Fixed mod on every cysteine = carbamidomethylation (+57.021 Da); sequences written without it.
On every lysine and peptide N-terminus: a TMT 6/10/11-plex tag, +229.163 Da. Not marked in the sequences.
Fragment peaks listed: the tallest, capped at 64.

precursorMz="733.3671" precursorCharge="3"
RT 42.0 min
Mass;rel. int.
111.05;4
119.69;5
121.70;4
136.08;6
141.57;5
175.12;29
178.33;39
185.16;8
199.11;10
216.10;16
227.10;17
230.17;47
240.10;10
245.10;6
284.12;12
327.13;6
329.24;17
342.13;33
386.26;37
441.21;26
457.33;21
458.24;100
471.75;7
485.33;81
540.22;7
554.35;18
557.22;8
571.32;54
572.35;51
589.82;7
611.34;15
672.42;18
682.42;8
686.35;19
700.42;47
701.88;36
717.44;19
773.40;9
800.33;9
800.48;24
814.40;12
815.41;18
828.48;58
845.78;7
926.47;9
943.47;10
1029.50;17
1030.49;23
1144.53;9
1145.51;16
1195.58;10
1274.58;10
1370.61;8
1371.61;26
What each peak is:
* 175.12 = y1
* 458.24 = y4
* 571.32 = y5
* 686.35 = y6
* 814.40 = y7
* 1029.50 = y9
* 1144.53 = y10
* 1370.61 = y12
* 329.24 = b1
* 386.26 = b2
* 485.33 = b3
* 700.42 = b5
* 828.48 = b6
* 441.21 = y4-NH3
* 554.35 = b4-H2O
* 682.42 = b5-H2O
* 457.33 = a3
* 672.42 = a5
* 800.48 = a6
* 199.11 = PE-CO internal
* 216.10 = SQ internal
* 227.10 = PE internal
* 284.12 = PGE internal
* 342.13 = PED internal
* 557.22 = PEDSQ internal
* 230.17 = tag ion
Candidates, best first:
#1 VGVSQQPEDSQQDLPGER (very strong)
Elemental formula: C88[13C]4H149N26[15N]O35 | Precursor mass error: -0.9 ppm | Explained intensity: 66% | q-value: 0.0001 | Observed mass: 2197.079 Da

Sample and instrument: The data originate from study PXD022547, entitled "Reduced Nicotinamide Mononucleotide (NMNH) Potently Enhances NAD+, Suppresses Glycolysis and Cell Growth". Source species: Homo sapiens. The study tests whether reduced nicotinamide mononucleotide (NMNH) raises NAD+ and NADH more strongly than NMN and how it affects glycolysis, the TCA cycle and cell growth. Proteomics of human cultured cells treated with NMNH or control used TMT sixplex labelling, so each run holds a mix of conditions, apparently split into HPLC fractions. Proteins extracted in 8 M urea, reduced, alkylated, trypsin digested 14 h, TMT sixplex labelled, pooled, desalted, HPLC fractionated; nano-LC-MS/MS on Orbitrap Fusion Lumos in data-dependent acquisition. Sample details: material: cultured cells. The enzyme used for digestion was trypsin. Which instrument and fragmentation? Orbitrap Fusion Lumos and HCD.